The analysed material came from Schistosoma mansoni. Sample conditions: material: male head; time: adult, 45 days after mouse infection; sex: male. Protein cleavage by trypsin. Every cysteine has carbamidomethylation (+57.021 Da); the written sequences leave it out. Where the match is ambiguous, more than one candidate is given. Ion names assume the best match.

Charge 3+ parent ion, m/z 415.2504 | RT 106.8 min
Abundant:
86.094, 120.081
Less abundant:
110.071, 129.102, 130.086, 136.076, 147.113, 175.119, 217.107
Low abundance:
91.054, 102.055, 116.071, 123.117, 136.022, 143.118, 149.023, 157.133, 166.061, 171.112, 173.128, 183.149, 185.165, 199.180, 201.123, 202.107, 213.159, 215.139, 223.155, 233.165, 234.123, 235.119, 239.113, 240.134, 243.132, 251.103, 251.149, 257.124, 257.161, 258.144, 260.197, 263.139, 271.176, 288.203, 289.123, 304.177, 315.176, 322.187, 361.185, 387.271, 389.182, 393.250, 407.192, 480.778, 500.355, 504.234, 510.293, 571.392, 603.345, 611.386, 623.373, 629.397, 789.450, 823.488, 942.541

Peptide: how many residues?
It has 11 residues.

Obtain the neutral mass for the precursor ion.
1242.729 Da, calculated as (m/z − 1.00728) × 3.

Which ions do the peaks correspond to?
147.11 is y1 | 260.20 is y2 | 510.29 is y4 | 623.37 is y5 | 823.49 is y7 | 480.78 is y8^2 | 171.11 is b2 | 129.10 is y1-18 | 130.09 is y1-17 | 942.54 is y8-18 | 143.12 is a2 | 322.19 is internal-ALH | 110.07 is imm H | 136.08 is imm Y

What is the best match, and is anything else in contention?
VALHTVLSYLK (very strong)

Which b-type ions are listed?
b2.

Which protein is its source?
Macro domain-containing protein (G4V946), residues 151 to 161.